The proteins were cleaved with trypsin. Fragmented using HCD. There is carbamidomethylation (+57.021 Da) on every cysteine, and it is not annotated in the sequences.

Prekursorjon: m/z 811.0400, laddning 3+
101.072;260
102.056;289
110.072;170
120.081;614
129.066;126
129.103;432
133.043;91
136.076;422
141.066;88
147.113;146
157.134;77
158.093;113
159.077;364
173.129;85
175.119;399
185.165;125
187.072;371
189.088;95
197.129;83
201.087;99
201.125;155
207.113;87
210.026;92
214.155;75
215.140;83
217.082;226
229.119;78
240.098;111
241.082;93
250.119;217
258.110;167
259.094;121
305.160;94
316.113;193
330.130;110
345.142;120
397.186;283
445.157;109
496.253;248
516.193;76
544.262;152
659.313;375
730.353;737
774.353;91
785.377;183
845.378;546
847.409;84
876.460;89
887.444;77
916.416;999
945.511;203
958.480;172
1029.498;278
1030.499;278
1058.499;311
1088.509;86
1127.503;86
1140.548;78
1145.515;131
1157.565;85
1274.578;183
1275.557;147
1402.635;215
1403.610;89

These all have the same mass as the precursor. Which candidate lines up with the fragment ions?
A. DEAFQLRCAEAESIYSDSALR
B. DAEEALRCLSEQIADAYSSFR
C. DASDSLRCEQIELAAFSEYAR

Selected: B, DAEEALRCLSEQIADAYSSFR. Matched b and y ions stand at 4 for A, 18 for B and 3 for C.

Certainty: 90%
Fragment assignments: 101.072: Imm-Q | 102.056: Imm-E | 120.081: Imm-F | 133.043: Imm-C(cam) | 136.076: Imm-Y | 158.093: y1-17 | 159.077: a2 | 173.129: internal LS-28 | 175.119: y1 | 187.072: b2 | 189.088: internal SE-28 | 201.087: internal AE | 201.125: internal LS | 217.082: internal SE | 240.098: internal EQ-18 | 241.082: internal EE-18 | 258.110: internal EQ | 259.094: internal EE | 305.160: y2-17 | 316.113: b3 | 330.130: internal AEE | 345.142: internal SEQ | 445.157: b4 | 496.253: y4 | 516.193: b5 | 659.313: y5 | 730.353: y6 | 785.377: b7 | 845.378: y7 | 916.416: y8 | 958.480: y16^2 | 1029.498: y9 | 1030.499: a9 | 1058.499: b9 | 1127.503: b10-18 | 1140.548: y10-17 | 1145.515: b10 | 1157.565: y10 | 1274.578: b11 | 1402.635: b12